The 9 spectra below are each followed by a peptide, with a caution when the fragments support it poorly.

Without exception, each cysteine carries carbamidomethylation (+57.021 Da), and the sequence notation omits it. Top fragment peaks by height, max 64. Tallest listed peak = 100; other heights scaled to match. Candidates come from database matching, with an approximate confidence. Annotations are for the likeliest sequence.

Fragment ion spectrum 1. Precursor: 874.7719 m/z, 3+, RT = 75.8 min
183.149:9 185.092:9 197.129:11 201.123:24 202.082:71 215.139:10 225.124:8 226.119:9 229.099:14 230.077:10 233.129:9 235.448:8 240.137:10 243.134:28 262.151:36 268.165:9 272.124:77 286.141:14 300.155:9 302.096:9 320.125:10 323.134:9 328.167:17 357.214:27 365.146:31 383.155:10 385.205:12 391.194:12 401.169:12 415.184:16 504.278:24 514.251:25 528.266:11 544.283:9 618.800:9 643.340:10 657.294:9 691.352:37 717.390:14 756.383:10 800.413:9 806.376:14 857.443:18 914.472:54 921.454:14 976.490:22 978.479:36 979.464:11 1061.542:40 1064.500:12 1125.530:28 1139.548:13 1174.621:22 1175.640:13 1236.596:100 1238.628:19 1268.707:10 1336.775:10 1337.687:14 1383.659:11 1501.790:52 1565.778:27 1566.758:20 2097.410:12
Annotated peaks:
262.15,y2
391.19,y3
504.28,y4
717.39,y6
921.45,y8
1125.53,y10
1238.63,y11
1337.69,y12
1565.78,y14
272.12,b3
385.21,b4
514.25,b5
857.44,y8-CH4SO
914.47,y9-CH4SO
1061.54,y10-CH4SO
1174.62,y11-CH4SO
1501.79,y14-CH4SO
357.21,a4
286.14,GDI internal
300.16,IAN[Deamidated] internal
302.10,AN[Deamidated]D internal
328.17,PMV internal
415.18,GDIE internal
Suggested sequence: VGDIEIAN[Deamidated]DKPMVLFGGM[Oxidation]NVLESR picked at isotope +1, probability 85%

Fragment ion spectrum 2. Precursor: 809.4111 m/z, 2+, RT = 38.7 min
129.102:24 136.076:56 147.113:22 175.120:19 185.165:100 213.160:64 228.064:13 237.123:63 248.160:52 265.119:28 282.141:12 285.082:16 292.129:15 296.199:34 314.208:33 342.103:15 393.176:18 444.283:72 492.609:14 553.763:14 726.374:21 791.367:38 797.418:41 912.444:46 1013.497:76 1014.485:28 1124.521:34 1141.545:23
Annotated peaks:
147.11,y1
248.16,y2
444.28,y4
726.37,y7
797.42,y8
912.44,y9
1013.50,y10
1141.55,y11
213.16,b2
314.21,b3
129.10,y1-H2O
1124.52,y11-NH3
296.20,b3-H2O
185.17,a2
237.12,TY-CO internal
265.12,TY internal
292.13,YQ internal
393.18,TYQ internal
136.08,Imm-Y
Suggested sequence: LVTYQTDAN[Ammonia-loss]GQPVTK, probability 65%; LVTYQTDANGQ[Ammonia-loss]PVTK, probability 10%
These differ only in where the modification sits.

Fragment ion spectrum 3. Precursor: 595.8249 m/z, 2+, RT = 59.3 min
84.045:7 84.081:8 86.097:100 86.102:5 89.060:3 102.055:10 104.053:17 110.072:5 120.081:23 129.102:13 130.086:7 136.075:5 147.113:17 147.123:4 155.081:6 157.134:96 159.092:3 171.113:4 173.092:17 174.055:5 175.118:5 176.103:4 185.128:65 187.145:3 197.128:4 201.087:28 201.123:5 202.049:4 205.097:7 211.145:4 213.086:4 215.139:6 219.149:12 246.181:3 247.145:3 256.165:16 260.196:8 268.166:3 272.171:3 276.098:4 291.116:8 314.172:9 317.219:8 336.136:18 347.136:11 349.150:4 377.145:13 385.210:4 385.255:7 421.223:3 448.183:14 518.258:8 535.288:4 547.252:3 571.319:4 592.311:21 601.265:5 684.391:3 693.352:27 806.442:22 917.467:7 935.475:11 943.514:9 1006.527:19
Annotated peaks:
147.11,y1
246.18,y2
317.22,y3
535.29,y4
592.31,y5
693.35,y6
806.44,y7
935.48,y8
1006.53,y9
185.13,b2
256.17,b3
385.21,b4
129.10,y1-H2O
130.09,y1-NH3
518.26,y4-NH3
917.47,y8-H2O
157.13,a2
171.11,AV internal
173.09,AE-CO internal
187.15,LT-CO internal
197.13,LT-H2O internal
201.09,AE internal
215.14,LT internal
276.10,GW[Dioxidation] internal
314.17,LAE internal
347.14,GW[Dioxidation]A internal
377.15,TGW[Dioxidation] internal
448.18,TGW[Dioxidation]A internal
84.05,Imm-E-H2O
84.08,Imm-K-NH3
86.10,Imm-L/I
102.06,Imm-E
159.09,Imm-W
Suggested sequence: ALAELTGW[Dioxidation]AVK, probability 90%

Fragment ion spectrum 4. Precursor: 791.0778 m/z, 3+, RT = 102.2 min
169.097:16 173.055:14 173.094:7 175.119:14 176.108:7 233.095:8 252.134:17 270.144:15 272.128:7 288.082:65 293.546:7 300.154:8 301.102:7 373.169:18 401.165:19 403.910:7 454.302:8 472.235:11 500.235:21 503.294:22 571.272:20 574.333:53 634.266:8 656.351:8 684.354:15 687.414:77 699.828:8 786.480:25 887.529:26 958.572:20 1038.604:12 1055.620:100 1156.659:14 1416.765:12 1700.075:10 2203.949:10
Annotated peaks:
175.12,y1
503.29,y4
574.33,y5
687.41,y6
786.48,y7
887.53,y8
958.57,y9
1055.62,y10
1156.66,y11
1416.77,y13
173.06,b2
288.08,b3
401.17,b4
500.24,b5
571.27,b6
684.35,b7
1038.60,y10-NH3
373.17,a4
169.10,PA internal
233.10,MT internal
252.13,TPA-H2O internal
270.14,TPA internal
300.15,ALD internal
Suggested sequence: N[Deamidated]GDIVALDGVEMTPATVLATLNR, probability 95%

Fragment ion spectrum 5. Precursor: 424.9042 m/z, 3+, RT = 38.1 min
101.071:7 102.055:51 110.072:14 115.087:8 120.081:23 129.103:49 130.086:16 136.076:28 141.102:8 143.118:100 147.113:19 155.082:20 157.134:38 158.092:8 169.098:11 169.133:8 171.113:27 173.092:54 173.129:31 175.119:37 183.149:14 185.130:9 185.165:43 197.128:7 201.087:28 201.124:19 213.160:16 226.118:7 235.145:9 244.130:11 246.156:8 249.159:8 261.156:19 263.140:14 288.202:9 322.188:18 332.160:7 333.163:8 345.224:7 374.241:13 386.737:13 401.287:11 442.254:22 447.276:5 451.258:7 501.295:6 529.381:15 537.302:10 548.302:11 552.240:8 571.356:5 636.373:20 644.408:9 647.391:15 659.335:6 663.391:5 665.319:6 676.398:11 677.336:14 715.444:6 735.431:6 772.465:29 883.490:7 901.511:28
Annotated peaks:
175.12,y1
288.20,y2
401.29,y3
529.38,y4
644.41,y5
715.44,y6
772.47,y7
386.74,y7²⁺
901.51,y8
451.26,y8²⁺
201.09,b2
158.09,y1-NH3
883.49,y8-H2O
442.25,y8-H2O²⁺
173.09,a2
244.13,a3
102.06,Imm-E
Suggested sequence: AEAVEGADKLLR picked at isotope +1, probability 99%

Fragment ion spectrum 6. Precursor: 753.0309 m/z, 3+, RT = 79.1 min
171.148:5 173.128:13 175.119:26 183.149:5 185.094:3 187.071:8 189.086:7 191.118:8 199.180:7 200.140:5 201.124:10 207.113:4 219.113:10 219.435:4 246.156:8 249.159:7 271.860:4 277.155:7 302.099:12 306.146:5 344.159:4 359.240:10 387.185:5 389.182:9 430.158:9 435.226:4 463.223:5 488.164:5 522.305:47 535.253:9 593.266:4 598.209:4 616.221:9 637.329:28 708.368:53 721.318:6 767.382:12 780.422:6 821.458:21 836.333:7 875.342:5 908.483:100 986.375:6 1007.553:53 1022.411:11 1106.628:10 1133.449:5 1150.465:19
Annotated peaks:
175.12,y1
246.16,y2
359.24,y3
522.31,y4
219.11,b2
306.15,b3
535.25,b5
389.18,b4-H2O
191.12,a2
302.10,DGE internal
430.16,DGEQ internal
Suggested sequence: FASTQGDDGEQVVSLAEYLAR picked at isotope +1, probability 90%

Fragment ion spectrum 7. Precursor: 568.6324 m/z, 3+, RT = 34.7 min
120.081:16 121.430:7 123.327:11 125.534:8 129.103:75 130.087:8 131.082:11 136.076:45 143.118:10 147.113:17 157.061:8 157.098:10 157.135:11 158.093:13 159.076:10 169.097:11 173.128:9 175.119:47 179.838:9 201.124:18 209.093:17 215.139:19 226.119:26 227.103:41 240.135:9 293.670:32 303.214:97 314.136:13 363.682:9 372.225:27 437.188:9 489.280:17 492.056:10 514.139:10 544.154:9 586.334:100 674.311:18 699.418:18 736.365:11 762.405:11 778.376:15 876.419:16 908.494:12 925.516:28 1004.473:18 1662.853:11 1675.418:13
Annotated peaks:
175.12,y1
303.21,y2
489.28,y4
586.33,y5
293.67,y5²⁺
699.42,y6
925.52,y8
778.38,b7
1004.47,b9
158.09,y1-NH3
908.49,y8-NH3
226.12,b2-NH3
674.31,b6-NH3
169.10,PA internal
173.13,LS-CO internal
201.12,LS internal
209.09,PE-H2O internal
227.10,PE internal
314.14,SPE internal
136.08,Imm-Y
Suggested sequence: NKDYGLSPEIPADKR picked at isotope +1, probability 85%

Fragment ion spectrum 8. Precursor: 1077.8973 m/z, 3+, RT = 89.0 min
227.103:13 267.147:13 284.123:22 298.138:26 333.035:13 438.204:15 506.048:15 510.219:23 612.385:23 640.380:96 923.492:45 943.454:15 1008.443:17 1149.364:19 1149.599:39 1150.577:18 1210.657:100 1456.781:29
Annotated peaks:
1210.66,y11
1456.78,y13
640.38,b7
923.49,b10
1149.60,b12
612.39,a7
227.10,PE internal
284.12,PAD internal
298.14,EPA internal
510.22,PADPE internal
Suggested sequence: KGGQVGIPADPEPAESAGIFVPFFATQALTSK picked at isotope +1, probability 60%

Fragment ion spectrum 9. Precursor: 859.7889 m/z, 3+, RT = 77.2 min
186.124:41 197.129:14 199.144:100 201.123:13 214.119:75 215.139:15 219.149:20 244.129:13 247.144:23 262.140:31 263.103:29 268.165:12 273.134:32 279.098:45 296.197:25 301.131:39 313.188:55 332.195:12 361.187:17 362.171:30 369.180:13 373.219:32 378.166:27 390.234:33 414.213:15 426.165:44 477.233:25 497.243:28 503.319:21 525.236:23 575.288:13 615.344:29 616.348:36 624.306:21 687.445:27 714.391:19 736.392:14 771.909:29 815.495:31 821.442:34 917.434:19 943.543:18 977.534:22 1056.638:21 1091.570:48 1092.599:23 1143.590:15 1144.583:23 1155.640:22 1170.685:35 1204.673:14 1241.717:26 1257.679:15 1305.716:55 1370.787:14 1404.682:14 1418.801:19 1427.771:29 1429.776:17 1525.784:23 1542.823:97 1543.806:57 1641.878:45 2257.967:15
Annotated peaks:
262.14,y2
390.23,y3
503.32,y4
687.45,y6
815.50,y7
943.54,y8
1056.64,y9
1170.69,y10
1241.72,y11
1427.77,y13
714.39,y13²⁺
1542.82,y14
771.91,y14²⁺
1641.88,y15
821.44,y15²⁺
977.53,y18²⁺
199.14,b2
477.23,b4
624.31,b5
244.13,y2-H2O
1525.78,y14-NH3
313.19,VNV internal
361.19,FVN internal
362.17,DFV internal
378.17,VYD internal
426.17,YDF internal
525.24,VYDF internal
Suggested sequence: VVYDFVNVVN[Deamidated]GEANLQQALIKDK, probability 99%

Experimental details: The peptides come from proteins digested with trypsin. Tandem mass spectra were obtained on Q Exactive by means of HCD fragmentation.